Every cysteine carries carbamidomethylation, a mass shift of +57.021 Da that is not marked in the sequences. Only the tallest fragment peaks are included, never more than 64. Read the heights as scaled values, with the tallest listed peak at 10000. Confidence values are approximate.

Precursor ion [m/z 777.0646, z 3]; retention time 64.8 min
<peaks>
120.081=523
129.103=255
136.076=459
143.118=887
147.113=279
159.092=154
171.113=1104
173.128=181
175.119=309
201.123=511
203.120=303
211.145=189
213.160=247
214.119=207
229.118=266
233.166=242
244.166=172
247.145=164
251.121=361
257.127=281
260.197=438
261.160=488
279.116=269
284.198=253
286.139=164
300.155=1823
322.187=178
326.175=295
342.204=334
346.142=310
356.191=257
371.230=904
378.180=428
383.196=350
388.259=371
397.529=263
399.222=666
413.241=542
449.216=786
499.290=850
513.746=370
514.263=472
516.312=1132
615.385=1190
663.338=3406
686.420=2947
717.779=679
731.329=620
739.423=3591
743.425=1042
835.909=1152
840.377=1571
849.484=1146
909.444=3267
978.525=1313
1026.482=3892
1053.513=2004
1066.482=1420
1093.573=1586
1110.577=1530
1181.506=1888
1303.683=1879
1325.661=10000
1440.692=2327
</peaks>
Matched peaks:
120.08 imm(F)
129.10 y1-H2O
136.08 imm(Y)
143.12 a2
147.11 y1
171.11 b2
201.12 int(EV-CO)
211.15 int(PI)
213.16 int(VL)
229.12 int(EV)
233.17 int(LF-CO)
251.12 int(FM-CO)
257.13 int(QQ)
260.20 y2
261.16 int(LF)
279.12 int(FM)
300.16 b3
342.20 int(LEV)
356.19 int(VQQ)
371.23 y3-NH3
388.26 y3
399.22 b4
499.29 y4-NH3
516.31 y4
615.39 y5
686.42 y6
835.91 y14²⁺
849.48 y7
909.44 y15²⁺
978.53 y8
1026.48 b9
1093.57 y9
1303.68 y11
1440.69 y12
Plausible peptides:
* GLEVLFMVDPIDEYAVQQLK, carrying a sodium ion in place of a proton (+21.982 Da) at an undetermined site	very likely, 90%
Observed mass: 2328.172 Da

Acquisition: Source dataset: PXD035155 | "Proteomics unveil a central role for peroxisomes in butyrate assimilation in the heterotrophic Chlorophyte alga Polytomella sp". The sample material stems from Polytomella sp. SAG 198.80. Recorded for this sample: strain: SAG 198.80; material: cells; medium: HBP medium with butyrate (1 gC/L); time: exponential growth phase. The peptides result from digestion with trypsin. What were the spectra measured on? Q Exactive HF.